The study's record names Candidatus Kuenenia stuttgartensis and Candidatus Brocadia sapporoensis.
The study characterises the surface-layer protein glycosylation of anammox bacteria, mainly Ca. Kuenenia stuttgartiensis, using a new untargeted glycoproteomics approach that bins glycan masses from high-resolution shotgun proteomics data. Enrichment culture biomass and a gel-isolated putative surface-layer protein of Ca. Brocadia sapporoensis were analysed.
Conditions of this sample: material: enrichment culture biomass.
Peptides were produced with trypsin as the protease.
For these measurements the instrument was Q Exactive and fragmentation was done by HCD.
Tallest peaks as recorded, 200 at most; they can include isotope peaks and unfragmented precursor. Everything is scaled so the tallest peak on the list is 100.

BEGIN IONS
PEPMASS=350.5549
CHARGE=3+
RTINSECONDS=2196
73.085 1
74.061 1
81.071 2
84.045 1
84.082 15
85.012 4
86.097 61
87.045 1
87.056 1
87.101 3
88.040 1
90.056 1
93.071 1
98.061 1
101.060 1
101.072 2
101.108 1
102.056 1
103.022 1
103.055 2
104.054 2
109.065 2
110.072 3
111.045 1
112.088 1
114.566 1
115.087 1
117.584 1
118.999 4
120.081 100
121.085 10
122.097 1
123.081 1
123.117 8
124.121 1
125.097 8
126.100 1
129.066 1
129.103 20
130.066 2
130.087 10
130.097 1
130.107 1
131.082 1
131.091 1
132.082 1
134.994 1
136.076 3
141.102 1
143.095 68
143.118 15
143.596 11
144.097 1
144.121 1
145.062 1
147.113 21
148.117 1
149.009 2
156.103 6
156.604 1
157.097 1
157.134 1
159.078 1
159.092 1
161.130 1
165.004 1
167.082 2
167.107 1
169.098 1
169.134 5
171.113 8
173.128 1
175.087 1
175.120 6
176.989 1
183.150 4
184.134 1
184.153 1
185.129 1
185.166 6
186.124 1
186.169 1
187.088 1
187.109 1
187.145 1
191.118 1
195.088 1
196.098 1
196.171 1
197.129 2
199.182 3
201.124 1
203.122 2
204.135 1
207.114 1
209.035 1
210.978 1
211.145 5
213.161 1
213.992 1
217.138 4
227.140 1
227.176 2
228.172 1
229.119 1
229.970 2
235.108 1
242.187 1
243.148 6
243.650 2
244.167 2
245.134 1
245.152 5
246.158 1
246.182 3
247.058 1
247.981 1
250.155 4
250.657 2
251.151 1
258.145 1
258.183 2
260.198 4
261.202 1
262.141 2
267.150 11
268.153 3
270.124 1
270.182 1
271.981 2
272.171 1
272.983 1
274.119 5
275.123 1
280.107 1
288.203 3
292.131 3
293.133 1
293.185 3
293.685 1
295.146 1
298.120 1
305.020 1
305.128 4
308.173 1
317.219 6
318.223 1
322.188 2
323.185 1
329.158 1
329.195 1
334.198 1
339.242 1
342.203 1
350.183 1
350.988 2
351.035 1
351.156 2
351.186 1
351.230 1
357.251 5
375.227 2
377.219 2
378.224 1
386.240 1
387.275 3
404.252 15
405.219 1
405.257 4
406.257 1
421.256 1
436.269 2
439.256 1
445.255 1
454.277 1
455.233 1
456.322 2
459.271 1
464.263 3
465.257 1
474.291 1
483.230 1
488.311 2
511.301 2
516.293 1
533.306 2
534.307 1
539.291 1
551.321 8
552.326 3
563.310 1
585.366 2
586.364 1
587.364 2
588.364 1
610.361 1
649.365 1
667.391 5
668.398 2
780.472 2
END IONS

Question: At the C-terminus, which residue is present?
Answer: Lysine (K).

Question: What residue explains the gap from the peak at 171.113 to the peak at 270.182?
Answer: The gap amounts to 99.069; the matching residue is valine (V) at residue mass 99.068.

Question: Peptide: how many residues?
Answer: Its length is 11 residues.

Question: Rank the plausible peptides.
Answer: VAVIGVGHLGK - 99%

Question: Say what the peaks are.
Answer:
74.061  y1++
84.082  imm K-NH3
86.097  imm L/I
87.101  imm L/I M+1
101.108  imm K
110.072  imm H
129.103  y1-H2O
130.087  y1-NH3
143.118  a2
144.121  a2 M+1
147.113  y1
148.117  y1 M+1
171.113  b2
186.124  y2-H2O
187.109  y2-NH3
204.135  y2
242.187  a3
270.182  b3
308.173  internal GHL
317.219  y3
318.223  y3 M+1
334.198  y7++
436.269  y4-H2O
454.277  y4
511.301  y5
667.391  y7
668.398  y7 M+1
780.472  y8

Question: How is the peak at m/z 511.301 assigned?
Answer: At m/z 511.301 the ion is y5, which denotes the last 5 residues (GHLGK), charge 1+.